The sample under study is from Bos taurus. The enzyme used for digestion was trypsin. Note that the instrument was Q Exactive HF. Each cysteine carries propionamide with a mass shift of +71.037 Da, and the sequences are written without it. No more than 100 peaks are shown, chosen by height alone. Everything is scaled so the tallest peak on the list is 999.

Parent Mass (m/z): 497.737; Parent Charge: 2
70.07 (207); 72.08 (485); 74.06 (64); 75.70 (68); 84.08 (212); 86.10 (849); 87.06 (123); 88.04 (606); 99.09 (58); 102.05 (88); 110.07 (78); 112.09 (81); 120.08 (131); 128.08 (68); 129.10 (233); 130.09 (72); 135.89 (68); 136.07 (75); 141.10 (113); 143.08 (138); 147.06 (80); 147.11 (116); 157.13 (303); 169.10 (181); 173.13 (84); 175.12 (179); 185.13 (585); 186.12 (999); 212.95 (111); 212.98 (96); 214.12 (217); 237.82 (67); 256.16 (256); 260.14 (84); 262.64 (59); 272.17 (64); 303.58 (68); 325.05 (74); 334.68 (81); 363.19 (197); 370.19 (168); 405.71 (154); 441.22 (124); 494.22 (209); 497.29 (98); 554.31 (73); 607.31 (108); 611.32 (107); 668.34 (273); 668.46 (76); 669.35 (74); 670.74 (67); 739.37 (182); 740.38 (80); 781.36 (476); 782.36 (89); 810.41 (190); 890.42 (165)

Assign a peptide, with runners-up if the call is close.
NVCLMTDK [confident]

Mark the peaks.
72.08 [imm. V], 74.06 [imm. T], 84.08 [imm. K-17], 86.10 [imm. L/I], 87.06 [a1], 88.04 [imm. D], 129.10 [y1-18], 130.09 [y1-17], 147.11 [y1], 186.12 [a2], 214.12 [b2], 363.19 [y3], 494.22 [y4], 607.31 [y5], 781.36 [y6], 782.36 [y6+i]

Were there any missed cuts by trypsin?
No missed cleavages.